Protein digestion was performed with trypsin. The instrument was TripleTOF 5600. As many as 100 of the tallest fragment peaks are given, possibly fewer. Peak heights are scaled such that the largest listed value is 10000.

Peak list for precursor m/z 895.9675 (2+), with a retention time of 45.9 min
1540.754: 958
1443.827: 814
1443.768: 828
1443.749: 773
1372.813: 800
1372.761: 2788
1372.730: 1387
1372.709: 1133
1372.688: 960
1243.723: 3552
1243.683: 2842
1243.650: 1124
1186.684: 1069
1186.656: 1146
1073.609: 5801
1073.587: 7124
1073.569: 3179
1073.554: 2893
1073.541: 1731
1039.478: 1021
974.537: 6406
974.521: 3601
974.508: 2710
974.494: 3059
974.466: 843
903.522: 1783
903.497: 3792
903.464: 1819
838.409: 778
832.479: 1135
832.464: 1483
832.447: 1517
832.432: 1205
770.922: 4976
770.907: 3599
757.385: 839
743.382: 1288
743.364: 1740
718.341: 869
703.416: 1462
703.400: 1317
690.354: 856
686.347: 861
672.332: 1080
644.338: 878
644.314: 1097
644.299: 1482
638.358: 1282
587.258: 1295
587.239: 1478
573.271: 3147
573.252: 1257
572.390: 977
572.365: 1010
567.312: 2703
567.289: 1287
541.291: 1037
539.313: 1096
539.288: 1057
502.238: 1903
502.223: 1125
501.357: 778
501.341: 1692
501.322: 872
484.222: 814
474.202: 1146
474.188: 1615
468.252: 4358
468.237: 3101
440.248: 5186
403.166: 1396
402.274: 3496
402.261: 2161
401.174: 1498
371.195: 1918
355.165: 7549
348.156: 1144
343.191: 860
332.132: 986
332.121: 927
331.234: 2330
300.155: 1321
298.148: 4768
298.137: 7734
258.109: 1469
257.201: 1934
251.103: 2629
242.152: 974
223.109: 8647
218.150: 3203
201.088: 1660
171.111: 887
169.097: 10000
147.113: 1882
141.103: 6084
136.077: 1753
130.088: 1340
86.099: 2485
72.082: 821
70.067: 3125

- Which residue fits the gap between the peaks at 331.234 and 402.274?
  They sit 71.040 apart, and that matches alanine (A) (residue mass 71.037).

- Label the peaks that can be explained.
  147.113 (y1), 218.150 (y2), 331.234 (y3), 402.274 (y4), 501.341 (y5), 703.416 (y7), 832.464 (y8), 903.497 (y9), 974.537 (y10), 1073.609 (y11), 1186.684 (y12), 1243.723 (y13), 1372.761 (y14), 1443.768 (y15), 770.922 (y16^2), 251.103 (b2), 348.156 (b3), 718.341 (b7), 130.088 (y1-NH3), 587.239 (b6-H2O), 223.109 (a2), 242.152 (internal VAA), 258.109 (internal AEG), 300.155 (internal EGI), 371.195 (internal AEGI), 403.166 (internal AAEM), 567.312 (internal PAEGIV), 70.067 (imm P), 72.082 (imm V), 86.099 (imm L/I), 136.077 (imm Y)

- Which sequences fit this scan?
  1. SYPAEGIVAAEMAVALAK - almost certain

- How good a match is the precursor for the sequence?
  The theoretical value, m/z 895.9715, yields a relative error of -4.5 ppm.

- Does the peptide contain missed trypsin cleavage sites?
  Missed sites: 0.

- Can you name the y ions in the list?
  y1, y2, y3, y4, y5, y7, y8, y9, y10, y11, y12, y13, y14, y15 and y16.